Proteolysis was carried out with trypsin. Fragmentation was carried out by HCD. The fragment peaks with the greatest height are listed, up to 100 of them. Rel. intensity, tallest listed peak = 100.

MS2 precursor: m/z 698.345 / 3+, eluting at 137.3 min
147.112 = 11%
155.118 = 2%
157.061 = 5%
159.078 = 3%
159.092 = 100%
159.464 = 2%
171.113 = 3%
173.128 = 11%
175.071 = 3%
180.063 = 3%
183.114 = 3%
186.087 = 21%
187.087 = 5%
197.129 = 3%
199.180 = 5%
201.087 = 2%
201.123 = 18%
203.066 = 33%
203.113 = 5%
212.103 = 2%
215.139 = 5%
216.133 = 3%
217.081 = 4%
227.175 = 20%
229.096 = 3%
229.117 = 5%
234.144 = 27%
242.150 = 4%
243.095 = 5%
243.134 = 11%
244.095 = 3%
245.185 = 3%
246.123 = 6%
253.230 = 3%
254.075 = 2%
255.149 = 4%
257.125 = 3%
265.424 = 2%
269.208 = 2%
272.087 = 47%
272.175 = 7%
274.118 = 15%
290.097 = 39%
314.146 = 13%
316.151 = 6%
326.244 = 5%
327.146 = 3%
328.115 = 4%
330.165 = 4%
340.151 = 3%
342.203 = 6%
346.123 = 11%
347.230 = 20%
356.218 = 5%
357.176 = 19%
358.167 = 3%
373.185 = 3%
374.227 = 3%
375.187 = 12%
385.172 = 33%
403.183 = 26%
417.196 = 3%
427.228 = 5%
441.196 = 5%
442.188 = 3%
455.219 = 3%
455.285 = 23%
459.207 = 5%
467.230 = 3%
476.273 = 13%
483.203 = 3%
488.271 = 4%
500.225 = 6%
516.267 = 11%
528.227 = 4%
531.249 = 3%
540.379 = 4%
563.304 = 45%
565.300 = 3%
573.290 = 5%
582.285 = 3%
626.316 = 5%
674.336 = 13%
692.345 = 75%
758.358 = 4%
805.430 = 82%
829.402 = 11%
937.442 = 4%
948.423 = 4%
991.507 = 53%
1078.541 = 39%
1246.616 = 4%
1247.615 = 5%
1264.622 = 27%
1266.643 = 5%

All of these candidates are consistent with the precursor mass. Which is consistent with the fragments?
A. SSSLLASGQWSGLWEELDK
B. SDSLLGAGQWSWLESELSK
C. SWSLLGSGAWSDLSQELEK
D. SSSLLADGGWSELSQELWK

The answer is B.

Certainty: 99%
Fragment assignments: {"y(1)": 147.112, "y(2)": 234.144, "y(3)": 347.230, "y(4)": 476.273, "y(5)": 563.304, "y(6)": 692.345, "y(7)": 805.430, "y(8)": 991.507, "y(9)": 1078.541, "y(10)": 1264.622, "b(2)": 203.066, "b(3)": 290.097, "b(4)": 403.183, "b(5)": 516.267, "b(6)": 573.290, "b(9)": 829.402, "y(2)-H2O": 216.133, "y(6)-H2O": 674.336, "y(10)-H2O": 1246.616, "b(3)-H2O": 272.087, "b(4)-H2O": 385.172, "b(7)-H2O": 626.316, "a(2)": 175.071, "a(4)": 375.187, "a(5)": 488.271, "int(LG)": 171.113, "int(SL-CO)": 173.128, "int(SL-H2O)": 183.114, "int(GQ)": 186.087, "int(LL-CO)": 199.180, "int(SL)": 201.123, "int(LE-CO)": 215.139, "int(ES)": 217.081, "int(LL)": 227.175, "int(LGA)": 242.150, "int(LE)": 243.134, "int(WS-CO)": 246.123, "int(AGQ)": 257.125, "int(WS)": 274.118, "int(GAGQ)": 314.146, "int(DSL)": 316.151, "int(ESE-H2O)": 328.115, "int(LES)": 330.165, "int(ESE)": 346.123, "int(SELS)": 417.196, "int(LESE)": 459.207, "immonium W": 159.092, "y(10)-H2O iso1": 1247.615}